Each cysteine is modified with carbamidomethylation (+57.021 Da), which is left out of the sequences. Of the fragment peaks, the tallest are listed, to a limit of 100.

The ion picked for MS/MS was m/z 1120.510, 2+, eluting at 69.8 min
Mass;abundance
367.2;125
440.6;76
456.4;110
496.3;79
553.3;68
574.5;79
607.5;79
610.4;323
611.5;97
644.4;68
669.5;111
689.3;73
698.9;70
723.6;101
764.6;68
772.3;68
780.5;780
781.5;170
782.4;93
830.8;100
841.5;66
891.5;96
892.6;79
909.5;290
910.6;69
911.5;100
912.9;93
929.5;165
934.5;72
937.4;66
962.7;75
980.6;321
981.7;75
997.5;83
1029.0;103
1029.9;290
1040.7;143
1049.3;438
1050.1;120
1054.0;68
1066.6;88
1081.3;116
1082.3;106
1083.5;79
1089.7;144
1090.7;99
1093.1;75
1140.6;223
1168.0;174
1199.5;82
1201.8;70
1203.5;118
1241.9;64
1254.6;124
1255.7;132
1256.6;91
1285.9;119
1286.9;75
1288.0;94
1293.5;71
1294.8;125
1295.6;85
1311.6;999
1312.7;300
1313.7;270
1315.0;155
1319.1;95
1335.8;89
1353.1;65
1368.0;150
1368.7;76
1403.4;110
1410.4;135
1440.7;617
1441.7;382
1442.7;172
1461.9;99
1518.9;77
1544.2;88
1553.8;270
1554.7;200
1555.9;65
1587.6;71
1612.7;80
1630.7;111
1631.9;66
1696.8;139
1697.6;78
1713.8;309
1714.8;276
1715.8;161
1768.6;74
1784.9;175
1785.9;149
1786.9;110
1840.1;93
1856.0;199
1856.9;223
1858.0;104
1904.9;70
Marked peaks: 553.3 [y4]; 610.4 [y5 +G]; 780.5 [y7 +GL]; 909.5 [y8 +E]; 980.6 [y9 +A]; 1140.6 [y10 +C]; 1254.6 [y11 +N]; 1311.6 [y12 +G]; 1440.7 [y13 +E]; 1553.8 [y14 +L]; 1713.8 [y15 +C]; 1784.9 [y16 +A]; 1856.0 [y17 +A]; 1049.3 [y19++ +KL]; 456.4 [b4]; 929.5 [b8]; 1630.7 [b15]; 891.5 [y8-H2O]; 962.7 [y9-H2O]; 1293.5 [y12-H2O]; 1696.8 [y15-NH3]; 367.2 [b3-H2O]; 669.5 [b6-H2O]; 911.5 [b8-H2O]; 1612.7 [b15-H2O]; 611.5 [y5 iso1]; 781.5 [y7 iso1]; 910.6 [y8 iso1]; 981.7 [y9 iso1]; 1312.7 [y12 iso1]; 1441.7 [y13 iso1]; 1554.7 [y14 iso1]; 1631.9 [b15 iso1]; 1697.6 [y15-NH3 iso1]; 1714.8 [y15 iso1]; 1785.9 [y16 iso1]; 1856.9 [y17 iso1]
Best match: [+27.9949]-DKLAACLEGNCAEGLGTNYR (favoured); DK[+27.9949]LAACLEGNCAEGLGTNYR (outside chance)
Too few site-determining ions to place the modification firmly.
From protein: Prothrombin (F2, P00734); Neutral mass: 2239.005 Da

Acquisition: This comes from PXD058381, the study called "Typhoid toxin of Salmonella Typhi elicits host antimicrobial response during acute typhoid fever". The analysed material came from Homo sapiens. Plasma proteomics of human participants challenged with wild-type toxigenic or toxin-negative Salmonella Typhi, compared with uninfected baseline samples. The study asks which host proteins are released in response to typhoid toxin during bacteraemia. Plasma immunodepleted of 14 abundant proteins (MARS-14), acetone precipitated, S-Trap trypsin digestion; nanoLC (125 min gradient, C18) on Orbitrap Elite, label-free quantification with MaxQuant. Sample details: material: blood plasma, immunodepleted of 14 abundant proteins. For digestion, trypsin was used. Mass spectrometer: LTQ Orbitrap Elite. Fragmentation method: CID. Expect fragment mass errors of up to 0.5 m/z.